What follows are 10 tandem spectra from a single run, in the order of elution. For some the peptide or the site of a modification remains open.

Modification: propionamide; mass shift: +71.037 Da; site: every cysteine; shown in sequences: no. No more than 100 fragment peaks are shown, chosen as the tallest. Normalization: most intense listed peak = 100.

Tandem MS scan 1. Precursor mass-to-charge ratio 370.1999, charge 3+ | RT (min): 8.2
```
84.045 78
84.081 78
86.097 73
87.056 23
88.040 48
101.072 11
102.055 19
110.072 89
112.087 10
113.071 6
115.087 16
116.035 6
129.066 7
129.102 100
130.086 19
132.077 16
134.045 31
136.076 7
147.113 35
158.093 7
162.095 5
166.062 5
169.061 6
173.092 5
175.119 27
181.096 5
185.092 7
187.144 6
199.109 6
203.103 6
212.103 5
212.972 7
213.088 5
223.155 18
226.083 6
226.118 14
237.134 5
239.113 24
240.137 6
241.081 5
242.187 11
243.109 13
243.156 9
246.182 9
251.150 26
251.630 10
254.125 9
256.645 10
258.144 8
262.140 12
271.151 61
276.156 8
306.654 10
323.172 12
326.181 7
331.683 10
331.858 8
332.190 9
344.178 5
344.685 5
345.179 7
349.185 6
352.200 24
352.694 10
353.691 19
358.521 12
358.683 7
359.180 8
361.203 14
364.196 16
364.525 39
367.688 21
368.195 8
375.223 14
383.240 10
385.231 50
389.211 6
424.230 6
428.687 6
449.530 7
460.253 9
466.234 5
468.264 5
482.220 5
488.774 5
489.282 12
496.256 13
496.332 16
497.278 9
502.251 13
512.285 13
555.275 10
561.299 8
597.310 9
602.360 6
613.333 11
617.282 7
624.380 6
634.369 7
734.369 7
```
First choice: no reliable match

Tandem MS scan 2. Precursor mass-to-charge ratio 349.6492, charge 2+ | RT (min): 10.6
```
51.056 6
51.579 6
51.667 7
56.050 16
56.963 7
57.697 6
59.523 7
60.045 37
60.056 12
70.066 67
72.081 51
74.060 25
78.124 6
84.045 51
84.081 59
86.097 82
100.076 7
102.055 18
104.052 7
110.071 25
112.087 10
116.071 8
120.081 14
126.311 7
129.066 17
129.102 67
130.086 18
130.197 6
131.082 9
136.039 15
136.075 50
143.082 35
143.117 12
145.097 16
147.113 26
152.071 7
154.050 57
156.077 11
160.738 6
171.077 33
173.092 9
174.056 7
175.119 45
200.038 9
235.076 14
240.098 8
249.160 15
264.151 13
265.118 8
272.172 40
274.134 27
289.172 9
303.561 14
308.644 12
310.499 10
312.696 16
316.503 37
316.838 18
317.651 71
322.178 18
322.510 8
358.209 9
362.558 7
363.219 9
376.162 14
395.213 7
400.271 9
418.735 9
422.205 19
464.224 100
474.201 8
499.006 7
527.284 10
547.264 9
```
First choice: no reliable match

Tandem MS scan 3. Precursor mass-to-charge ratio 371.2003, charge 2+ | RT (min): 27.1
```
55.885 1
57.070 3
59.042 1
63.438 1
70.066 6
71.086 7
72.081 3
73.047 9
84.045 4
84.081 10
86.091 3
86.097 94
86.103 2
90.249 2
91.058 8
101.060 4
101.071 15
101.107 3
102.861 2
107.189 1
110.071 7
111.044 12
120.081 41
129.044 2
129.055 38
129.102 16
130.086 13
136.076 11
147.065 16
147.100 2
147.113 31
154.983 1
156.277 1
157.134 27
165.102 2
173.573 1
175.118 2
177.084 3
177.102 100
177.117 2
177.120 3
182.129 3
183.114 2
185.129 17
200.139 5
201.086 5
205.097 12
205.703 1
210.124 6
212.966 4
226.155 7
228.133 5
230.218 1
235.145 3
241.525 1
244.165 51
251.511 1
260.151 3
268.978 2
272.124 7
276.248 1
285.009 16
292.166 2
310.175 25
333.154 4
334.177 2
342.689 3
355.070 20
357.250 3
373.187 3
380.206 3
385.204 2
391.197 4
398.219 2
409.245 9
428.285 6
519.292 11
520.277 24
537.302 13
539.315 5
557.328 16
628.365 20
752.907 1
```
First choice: unidentified

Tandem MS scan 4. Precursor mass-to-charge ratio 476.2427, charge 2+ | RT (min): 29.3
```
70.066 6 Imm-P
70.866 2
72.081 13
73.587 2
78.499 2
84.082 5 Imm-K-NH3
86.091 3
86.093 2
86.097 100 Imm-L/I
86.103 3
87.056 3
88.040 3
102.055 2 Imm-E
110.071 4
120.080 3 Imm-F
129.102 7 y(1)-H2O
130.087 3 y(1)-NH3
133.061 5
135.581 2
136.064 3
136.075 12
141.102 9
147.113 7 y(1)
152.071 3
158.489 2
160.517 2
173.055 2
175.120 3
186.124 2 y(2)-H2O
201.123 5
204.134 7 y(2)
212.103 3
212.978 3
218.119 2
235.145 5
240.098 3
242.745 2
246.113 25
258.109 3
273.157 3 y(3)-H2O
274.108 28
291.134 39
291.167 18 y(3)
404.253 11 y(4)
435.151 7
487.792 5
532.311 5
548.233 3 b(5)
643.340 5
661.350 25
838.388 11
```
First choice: SESFPLSGK 0.55 or another sequence or form 0.45

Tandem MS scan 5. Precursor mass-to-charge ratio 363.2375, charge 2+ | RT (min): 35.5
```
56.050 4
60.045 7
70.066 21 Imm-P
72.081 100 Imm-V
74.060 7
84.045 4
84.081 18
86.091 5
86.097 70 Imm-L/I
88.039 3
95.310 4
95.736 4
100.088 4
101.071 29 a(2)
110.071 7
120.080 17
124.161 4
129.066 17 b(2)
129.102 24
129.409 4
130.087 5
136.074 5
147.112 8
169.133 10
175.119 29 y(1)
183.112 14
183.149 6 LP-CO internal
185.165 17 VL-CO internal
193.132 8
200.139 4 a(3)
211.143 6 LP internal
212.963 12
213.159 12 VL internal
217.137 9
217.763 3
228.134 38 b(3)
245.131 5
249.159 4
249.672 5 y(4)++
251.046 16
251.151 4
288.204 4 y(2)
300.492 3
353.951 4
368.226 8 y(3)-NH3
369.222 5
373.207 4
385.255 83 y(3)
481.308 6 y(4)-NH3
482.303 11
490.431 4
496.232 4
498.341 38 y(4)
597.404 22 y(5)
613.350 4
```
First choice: GAVLPIR 0.75 or another sequence or form 0.25

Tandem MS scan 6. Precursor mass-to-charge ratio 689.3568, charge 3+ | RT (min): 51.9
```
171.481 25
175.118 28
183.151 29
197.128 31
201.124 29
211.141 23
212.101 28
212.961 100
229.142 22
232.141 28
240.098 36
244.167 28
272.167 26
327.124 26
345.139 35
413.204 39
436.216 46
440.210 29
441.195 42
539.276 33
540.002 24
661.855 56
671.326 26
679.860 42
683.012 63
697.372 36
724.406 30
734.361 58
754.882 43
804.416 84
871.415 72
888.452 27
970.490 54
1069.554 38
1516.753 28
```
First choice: unknown

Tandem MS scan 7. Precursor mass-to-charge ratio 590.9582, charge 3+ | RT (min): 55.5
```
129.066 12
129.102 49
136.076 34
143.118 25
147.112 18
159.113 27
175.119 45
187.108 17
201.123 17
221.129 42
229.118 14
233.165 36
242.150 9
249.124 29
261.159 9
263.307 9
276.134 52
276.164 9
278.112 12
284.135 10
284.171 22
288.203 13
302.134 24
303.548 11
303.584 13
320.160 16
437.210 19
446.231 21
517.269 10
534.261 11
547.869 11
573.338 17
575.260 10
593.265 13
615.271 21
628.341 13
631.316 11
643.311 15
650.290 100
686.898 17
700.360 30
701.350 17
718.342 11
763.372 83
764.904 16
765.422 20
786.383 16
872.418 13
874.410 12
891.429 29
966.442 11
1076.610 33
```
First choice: not identified

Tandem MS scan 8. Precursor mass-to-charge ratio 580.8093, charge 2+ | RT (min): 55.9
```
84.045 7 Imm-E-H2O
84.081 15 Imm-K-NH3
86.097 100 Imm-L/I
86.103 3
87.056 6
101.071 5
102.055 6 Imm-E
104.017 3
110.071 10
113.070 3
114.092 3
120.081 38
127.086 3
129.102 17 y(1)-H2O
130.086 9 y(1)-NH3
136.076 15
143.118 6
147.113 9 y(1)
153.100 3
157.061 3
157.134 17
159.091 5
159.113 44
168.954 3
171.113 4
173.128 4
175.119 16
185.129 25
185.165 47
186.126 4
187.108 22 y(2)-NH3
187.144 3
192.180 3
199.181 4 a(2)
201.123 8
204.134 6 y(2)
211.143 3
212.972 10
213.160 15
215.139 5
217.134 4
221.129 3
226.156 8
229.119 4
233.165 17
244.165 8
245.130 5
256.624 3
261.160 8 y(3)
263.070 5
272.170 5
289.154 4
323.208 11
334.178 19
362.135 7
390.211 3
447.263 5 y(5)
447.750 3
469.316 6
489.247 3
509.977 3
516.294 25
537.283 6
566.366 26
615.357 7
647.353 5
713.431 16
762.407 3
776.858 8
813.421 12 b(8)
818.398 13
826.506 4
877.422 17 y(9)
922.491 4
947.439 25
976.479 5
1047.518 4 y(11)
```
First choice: ILGTAEEVSGGK 0.50 or another sequence or form 0.50

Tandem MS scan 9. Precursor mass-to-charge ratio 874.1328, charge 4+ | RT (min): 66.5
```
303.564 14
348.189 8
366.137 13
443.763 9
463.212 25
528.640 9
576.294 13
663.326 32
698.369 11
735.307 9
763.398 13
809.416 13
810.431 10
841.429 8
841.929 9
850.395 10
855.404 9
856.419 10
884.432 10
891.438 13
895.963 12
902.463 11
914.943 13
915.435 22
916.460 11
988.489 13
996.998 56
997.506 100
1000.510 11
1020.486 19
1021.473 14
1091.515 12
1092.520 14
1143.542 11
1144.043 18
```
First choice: no confident match

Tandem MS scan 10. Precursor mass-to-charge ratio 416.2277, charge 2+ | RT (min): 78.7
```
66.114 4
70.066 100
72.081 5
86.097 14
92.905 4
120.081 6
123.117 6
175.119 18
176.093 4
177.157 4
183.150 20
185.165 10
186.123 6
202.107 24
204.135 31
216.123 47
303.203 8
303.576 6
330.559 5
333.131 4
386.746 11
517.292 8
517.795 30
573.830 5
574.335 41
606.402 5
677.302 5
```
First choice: not identified

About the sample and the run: Derived from Bos taurus. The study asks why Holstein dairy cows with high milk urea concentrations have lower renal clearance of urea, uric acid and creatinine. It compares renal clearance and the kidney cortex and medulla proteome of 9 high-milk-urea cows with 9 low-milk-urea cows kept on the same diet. Kidney cortex and medulla powder was lysed, separated by SDS-PAGE, and each lane cut into 10 slices for in-gel trypsin digestion. Peptides were run on EASY-nLC 1200 C18 nanoLC with a Q Exactive HF Orbitrap; slice data merged per animal. Conditions of this sample: strain: German Holstein; material: kidney cortex and medulla; medium: total mixed ration, 15% crude protein. Peptides were produced with trypsin as the protease. The spectra were recorded on Q Exactive HF.